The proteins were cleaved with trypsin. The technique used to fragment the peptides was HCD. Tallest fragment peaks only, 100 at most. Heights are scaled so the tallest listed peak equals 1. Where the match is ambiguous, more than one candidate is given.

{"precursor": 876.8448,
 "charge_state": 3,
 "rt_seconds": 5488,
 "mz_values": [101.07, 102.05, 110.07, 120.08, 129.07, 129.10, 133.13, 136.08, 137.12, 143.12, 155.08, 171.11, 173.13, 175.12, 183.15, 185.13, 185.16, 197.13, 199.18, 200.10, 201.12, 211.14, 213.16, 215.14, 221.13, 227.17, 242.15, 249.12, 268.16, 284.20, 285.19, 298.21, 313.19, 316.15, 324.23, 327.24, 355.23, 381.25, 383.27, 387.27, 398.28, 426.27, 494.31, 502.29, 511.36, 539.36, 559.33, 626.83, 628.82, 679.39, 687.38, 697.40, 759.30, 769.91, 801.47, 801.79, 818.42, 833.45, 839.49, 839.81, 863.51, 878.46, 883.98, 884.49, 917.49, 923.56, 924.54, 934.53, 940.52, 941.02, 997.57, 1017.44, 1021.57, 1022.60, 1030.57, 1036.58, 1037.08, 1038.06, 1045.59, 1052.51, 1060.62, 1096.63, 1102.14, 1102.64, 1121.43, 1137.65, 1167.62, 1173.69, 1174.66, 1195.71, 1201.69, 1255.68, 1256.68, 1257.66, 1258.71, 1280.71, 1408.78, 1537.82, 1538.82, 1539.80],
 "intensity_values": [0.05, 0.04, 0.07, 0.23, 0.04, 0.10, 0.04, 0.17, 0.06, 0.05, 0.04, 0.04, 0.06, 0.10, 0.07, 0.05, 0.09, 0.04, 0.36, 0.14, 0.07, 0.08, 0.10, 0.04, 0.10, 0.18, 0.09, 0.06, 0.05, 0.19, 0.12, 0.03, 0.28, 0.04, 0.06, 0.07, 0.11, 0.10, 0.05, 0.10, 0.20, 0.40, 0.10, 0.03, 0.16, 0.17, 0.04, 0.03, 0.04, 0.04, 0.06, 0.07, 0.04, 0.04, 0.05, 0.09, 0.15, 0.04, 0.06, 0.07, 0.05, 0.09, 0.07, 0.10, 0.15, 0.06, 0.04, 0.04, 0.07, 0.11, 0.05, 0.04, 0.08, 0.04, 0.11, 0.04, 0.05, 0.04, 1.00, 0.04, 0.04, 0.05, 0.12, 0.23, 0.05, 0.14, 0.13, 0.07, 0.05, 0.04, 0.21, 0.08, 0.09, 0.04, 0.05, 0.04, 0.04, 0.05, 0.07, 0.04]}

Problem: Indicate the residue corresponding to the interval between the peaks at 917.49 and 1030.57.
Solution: The gap equals 113.08 and corresponds to leucine or isoleucine (L/I), which has a residue mass of 113.08.

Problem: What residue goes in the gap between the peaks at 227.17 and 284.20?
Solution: The gap equals 57.03 and corresponds to glycine (G), which has a residue mass of 57.02.

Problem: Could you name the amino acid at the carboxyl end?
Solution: Arginine [R].

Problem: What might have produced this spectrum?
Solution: LLGAALPLLTKEQLHLVMQGDVIR, probability 0.99

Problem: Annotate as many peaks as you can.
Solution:
1045.59 y18++
426.27 b5
199.18 a2
313.19 int. LGAA
1102.64 y19++ isotope
1201.69 y22++
398.28 a5
284.20 b3
227.17 b2
539.36 b6
511.36 a6
917.49 y8
818.42 y7
200.10 int. GAA
1137.65 y20++
1167.62 y10
1102.14 y19++
1030.57 y9
355.23 b4
941.02 y16++ isotope
175.12 y1
884.49 y15++ isotope
213.16 int. LV
387.27 y3
242.15 int. QL
185.16 int. LV-CO
211.14 int. LP
940.52 y16++
327.24 a4
110.07 imm. H
883.98 y15++
183.15 int. LP-CO
1538.82 y13 isotope
687.38 y6
324.23 int. LPL
101.07 imm. Q
1037.08 y18-NH3++
143.12 int. LG-CO
1537.82 y13
185.13 int. AL
129.07 int. GA
171.11 int. LG
1280.71 y11
1408.78 y12
197.13 int. LT-H2O
833.45 y14++
102.05 imm. E
215.14 int. LT
1036.58 y18-H2O++
502.29 y4

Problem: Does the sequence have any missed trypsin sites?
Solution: Number missed: 1, directly after K11.